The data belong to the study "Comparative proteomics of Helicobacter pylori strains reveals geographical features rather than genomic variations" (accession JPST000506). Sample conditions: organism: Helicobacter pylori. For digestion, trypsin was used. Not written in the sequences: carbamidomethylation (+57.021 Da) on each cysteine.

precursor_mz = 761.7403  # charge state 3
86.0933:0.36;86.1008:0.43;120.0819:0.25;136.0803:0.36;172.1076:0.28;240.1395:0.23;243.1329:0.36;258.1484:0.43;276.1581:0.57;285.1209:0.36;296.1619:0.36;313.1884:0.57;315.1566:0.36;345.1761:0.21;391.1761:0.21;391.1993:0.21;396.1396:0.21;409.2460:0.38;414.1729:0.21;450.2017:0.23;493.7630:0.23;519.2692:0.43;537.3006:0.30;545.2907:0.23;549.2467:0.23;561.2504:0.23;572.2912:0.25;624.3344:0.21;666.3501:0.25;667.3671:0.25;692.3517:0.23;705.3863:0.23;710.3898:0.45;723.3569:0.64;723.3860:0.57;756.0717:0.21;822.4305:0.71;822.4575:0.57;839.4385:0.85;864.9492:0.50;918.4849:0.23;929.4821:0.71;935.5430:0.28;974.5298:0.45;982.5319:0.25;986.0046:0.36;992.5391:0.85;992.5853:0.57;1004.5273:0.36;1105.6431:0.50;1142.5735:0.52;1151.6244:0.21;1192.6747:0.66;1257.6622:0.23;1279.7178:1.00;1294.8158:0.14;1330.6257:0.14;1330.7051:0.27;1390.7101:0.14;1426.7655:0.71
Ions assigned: 120.08 Imm-F, 172.11 a2, 243.13 internal LE, 258.15 y2-H2O, 276.16 y2, 296.16 b3-NH3, 313.19 b3, 345.18 internal SSLG, 391.18 y3, 391.20 internal FKD, 409.25 b4-NH3, 450.20 internal SSQF, 519.27 y4, 537.30 b5-H2O, 624.33 b6-H2O, 666.35 y5, 723.36 y6, 756.07 prec-NH3+++, 822.43 y7, 839.44 b8-H2O, 864.95 y16++, 918.48 y8-NH3, 929.48 y17++, 974.53 y9-H2O, 986.00 y18++, 992.54 y9, 1004.53 b19++, 1105.64 y10, 1192.67 y11, 1426.77 y13
Suggested sequence: QALLESSQFSSLGLVGFKDEK [confident]
Precursor error: +8.6 ppm | Share of listed intensity explained: 57% | Source protein: Ribonuclease J (rnj, P56185) | Species: Helicobacter pylori | Order not fixed by the main ion series: Q1-L3, S6-Q8, F9-S10, G13-L14, E20-K21